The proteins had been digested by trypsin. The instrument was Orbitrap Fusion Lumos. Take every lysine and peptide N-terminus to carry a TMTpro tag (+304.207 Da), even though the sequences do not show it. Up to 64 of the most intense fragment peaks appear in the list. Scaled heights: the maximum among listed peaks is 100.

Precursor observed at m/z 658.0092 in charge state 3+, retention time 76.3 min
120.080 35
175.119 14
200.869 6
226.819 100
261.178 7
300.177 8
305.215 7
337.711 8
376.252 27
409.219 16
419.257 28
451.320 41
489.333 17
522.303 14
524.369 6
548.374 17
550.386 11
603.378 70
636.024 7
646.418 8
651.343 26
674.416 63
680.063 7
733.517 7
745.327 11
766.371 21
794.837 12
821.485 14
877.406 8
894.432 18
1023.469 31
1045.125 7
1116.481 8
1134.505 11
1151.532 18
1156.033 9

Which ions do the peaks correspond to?
120.08	imm. F
175.12	y1
305.22	tag ion
376.25	b1
409.22	y3
489.33	b2
522.30	y4
603.38	b3
646.42	a4
651.34	y5
674.42	b4
766.37	y6
821.49	b5
877.41	y7-NH3
894.43	y7
1023.47	y8
1134.51	y9-NH3
1151.53	y9

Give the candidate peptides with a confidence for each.
ALNAFQEQDEIFSR
Estimated probability: 0.99
Other possibilities: none found

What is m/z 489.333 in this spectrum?
Ion b2 is the peak at m/z 489.333: the first 2 residues (AL), charge 1+.

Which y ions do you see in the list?
y1, y3, y4, y5, y6, y7, y8 and y9.

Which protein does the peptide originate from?
Flagellar biosynthesis protein FlhF (flhF, Q6MI52), residues 117 to 130.